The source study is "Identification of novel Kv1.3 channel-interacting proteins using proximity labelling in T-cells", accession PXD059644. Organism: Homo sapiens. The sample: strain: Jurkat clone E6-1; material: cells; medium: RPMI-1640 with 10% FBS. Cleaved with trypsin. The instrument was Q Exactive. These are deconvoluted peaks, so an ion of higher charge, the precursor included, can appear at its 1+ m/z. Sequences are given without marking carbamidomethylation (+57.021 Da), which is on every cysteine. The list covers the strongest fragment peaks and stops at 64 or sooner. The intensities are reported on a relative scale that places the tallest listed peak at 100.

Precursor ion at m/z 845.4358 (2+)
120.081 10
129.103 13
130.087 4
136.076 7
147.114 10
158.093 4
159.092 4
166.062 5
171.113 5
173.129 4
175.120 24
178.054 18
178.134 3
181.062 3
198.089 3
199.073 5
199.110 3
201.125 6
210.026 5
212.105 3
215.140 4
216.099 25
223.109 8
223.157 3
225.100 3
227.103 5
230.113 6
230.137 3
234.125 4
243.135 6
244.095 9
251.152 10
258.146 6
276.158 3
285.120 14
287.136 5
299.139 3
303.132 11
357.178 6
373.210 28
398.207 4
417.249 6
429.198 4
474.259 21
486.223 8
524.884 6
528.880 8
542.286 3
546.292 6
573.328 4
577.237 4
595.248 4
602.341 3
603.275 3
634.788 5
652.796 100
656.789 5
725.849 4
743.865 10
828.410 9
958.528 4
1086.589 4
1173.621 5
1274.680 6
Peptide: SQSLTSQSQAVVTPEK (confidence 99%)
Modified residues: none | Calculated monoisotopic mass: 1688.8581 Da | Precursor error: -0.6 ppm | Explained intensity: 33% | Cleavages seen: 11 of 15 | Source protein: Arf-GAP with Rho-GAP domain, ANK repeat and PH domain-containing protein 2 (ARAP2, Q8WZ64) | Taxon: Homo sapiens | Observed mass: 1688.857 Da
Annotation:
  129.10 y1-18
  130.09 y1-17
  147.11 y1
  198.09 b2-18
  199.07 b2-17
  216.10 b2
  258.15 y2-18
  276.16 y2
  285.12 b3-18
  287.14 internal-SQA
  303.13 b3
  373.21 y3
  398.21 b4-18
  474.26 y4
  573.33 y5
  958.53 y9
  1086.59 y10
  1173.62 y11
  1274.68 y12